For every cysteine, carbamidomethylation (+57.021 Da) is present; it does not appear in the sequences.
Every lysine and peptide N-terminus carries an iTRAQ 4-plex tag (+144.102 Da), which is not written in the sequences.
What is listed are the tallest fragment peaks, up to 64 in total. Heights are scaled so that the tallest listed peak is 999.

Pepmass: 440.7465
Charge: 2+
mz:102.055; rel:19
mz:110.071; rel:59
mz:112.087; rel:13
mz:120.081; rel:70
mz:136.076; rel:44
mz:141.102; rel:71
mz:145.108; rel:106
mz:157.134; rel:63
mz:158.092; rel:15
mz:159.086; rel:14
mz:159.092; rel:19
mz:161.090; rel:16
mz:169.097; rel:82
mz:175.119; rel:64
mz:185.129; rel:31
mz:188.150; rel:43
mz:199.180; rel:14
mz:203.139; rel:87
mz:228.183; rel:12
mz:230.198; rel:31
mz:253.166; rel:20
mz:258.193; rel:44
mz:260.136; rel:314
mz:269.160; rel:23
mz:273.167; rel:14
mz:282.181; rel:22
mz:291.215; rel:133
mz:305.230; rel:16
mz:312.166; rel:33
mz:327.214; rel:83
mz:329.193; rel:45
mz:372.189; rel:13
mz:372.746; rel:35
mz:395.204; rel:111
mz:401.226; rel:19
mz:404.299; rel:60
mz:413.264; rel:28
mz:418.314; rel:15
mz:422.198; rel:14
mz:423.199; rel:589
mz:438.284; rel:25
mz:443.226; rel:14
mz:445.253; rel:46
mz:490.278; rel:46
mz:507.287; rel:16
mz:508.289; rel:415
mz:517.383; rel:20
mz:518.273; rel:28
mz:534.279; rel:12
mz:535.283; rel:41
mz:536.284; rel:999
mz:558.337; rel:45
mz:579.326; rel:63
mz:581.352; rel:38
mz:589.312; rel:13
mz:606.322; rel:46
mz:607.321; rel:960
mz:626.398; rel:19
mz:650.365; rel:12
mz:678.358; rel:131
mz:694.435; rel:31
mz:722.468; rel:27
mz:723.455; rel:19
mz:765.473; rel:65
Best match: DYLAAIA - 0.45; DYLAALA - 0.45
Measured neutral mass: 879.478 Da
Ion assignments (first sequence): 203.139 [y2], 260.136 [b1], 423.199 [b2], 536.284 [b3], 607.321 [b4], 678.358 [b5], 185.129 [y2-H2O], 518.273 [b3-H2O], 589.312 [b4-H2O], 395.204 [a2], 508.289 [a3], 579.326 [a4], 650.365 [a5], 136.076 [imm(Y)], 145.108 [whole tag]

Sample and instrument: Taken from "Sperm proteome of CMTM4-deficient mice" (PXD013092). Organism: Mus musculus. Conditions of this sample: material: sperm; itraq mix: Cmtm4 knockout and wild type. Cleavage enzyme: trypsin. Data acquired on Q Exactive.